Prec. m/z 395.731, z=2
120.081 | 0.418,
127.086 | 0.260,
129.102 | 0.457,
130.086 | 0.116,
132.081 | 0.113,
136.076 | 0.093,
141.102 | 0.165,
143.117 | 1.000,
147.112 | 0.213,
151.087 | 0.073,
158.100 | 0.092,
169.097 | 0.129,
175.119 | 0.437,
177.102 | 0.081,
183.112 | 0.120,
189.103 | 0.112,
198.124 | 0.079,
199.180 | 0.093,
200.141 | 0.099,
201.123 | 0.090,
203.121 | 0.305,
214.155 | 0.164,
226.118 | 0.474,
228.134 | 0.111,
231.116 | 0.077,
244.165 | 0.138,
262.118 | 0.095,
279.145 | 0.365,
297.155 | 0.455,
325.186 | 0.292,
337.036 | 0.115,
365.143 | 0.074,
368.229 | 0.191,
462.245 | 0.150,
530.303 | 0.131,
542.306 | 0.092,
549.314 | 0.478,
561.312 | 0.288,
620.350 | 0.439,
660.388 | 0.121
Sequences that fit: {"(+57.02)-IAGVFAR": 0.85}
Share of listed intensity explained: 35% | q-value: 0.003 | Precursor neutral mass: 789.447 Da
Ion assignments: {"175.119": "y1", "549.314": "y5", "620.350": "y6", "143.117": "a1", "214.155": "a2", "228.134": "internal AGV", "120.081": "imm F"}

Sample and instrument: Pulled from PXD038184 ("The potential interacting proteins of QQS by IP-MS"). In terms of species, the sample is from Arabidopsis thaliana. Sample details: material: anthers; time: flower stage 12-15; extract: immunoprecipitate. Protease: trypsin. The instrument in this experiment was LTQ; ions were fragmented by HCD.